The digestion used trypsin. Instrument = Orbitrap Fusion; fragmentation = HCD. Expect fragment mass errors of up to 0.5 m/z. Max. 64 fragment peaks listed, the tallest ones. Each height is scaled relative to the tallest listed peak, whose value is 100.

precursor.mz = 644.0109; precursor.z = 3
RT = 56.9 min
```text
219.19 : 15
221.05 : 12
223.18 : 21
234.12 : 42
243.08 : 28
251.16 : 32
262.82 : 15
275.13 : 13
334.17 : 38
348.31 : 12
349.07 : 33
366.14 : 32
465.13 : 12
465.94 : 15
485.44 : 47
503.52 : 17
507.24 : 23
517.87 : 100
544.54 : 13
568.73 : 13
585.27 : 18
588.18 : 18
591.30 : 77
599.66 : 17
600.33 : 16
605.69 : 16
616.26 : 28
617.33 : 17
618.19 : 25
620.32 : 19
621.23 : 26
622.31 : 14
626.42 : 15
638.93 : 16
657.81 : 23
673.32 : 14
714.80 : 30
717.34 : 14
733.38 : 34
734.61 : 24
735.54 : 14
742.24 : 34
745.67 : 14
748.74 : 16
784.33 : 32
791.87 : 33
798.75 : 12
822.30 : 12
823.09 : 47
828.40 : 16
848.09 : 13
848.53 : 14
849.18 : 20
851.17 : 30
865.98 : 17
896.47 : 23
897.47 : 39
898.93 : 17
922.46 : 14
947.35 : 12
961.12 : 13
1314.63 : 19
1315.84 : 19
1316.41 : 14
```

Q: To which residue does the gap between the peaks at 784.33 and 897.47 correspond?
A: Observed 113.14, residue mass 113.08, matched to leucine or isoleucine (L/I).

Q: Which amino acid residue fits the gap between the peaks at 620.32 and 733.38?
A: A gap of 113.06 fits leucine or isoleucine (L/I), residue mass 113.08.

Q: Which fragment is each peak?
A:
234.12 → y2 +SK
349.07 → y3 +D
507.24 → y5 +GT
620.32 → y6 +L
733.38 → y7 +L
896.47 → y8 +Y
1314.63 → y12
657.81 → y12++
714.80 → y13++ +L
851.17 → y15++ +HH
605.69 → y16+++ +L
366.14 → b3 +DLH
616.26 → b5 +HL
784.33 → b7 +PA
897.47 → b8 +I
517.87 → b9++ +H
791.87 → b14++
849.18 → b15++ +D
898.93 → y16-H2O++

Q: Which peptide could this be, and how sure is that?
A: DLHHLPAIHYLLGTDSK
Chance of being right: 0.99
Alternative assignments: -

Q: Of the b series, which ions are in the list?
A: b3, b5, b7, b8, b9, b14 and b15.

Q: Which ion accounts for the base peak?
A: Ion: b9++. m/z: 517.87. Corresponds to the first 9 residues (DLHHLPAIH), charge 2+.